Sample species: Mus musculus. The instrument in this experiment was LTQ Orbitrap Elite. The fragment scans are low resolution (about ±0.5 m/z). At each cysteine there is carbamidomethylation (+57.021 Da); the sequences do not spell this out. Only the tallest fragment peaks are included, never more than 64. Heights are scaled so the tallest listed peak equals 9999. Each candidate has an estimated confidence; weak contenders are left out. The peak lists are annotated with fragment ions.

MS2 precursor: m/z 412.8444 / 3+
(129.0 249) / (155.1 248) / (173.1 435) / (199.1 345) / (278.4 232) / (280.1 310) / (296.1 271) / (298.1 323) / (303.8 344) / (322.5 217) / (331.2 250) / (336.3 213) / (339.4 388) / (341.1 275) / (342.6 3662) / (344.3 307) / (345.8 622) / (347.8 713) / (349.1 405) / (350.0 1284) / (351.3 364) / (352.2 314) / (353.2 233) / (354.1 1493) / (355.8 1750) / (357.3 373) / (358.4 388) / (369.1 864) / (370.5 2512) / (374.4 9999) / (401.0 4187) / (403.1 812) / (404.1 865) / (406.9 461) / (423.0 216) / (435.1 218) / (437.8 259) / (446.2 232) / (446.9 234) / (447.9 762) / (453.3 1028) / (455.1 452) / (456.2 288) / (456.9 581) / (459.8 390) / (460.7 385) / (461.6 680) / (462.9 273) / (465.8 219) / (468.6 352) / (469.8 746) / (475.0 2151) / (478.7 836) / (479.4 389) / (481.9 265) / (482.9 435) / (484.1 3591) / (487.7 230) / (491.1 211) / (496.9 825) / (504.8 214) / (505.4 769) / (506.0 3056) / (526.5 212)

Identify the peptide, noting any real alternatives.
AQQAFPDHS[Phospho]R (98%)